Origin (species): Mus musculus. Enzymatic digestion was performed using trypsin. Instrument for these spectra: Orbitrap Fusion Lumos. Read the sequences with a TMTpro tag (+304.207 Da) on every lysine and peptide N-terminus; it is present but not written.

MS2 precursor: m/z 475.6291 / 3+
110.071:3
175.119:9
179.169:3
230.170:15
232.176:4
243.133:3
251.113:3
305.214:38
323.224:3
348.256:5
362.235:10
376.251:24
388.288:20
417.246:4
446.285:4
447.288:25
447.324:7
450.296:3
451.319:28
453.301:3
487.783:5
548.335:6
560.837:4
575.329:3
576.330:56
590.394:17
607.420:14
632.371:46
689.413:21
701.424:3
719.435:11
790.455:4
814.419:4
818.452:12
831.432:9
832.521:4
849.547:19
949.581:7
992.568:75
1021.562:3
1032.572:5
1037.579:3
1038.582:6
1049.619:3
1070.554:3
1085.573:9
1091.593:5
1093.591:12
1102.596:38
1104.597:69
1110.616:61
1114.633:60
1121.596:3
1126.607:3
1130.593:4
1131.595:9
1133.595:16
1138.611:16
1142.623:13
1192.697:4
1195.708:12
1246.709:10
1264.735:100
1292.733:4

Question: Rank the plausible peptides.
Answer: AAELERK
Chance of being right: 99%

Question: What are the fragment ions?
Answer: 305.214 whole tag, 348.256 a1, 376.251 b1, 447.288 b2, 451.319 y1, 487.783 b6(2+), 548.335 a3, 576.330 b3, 590.394 y2-NH3, 607.420 y2, 689.413 b4, 719.435 y3-NH3, 818.452 b5, 832.521 y4-NH3, 849.547 y4, 1049.619 y6

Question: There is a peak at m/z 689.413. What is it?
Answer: m/z 689.413 is assigned as b4, that is, the first 4 residues (AAEL), charge 1+.

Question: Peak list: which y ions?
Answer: y1, y2, y4 and y6.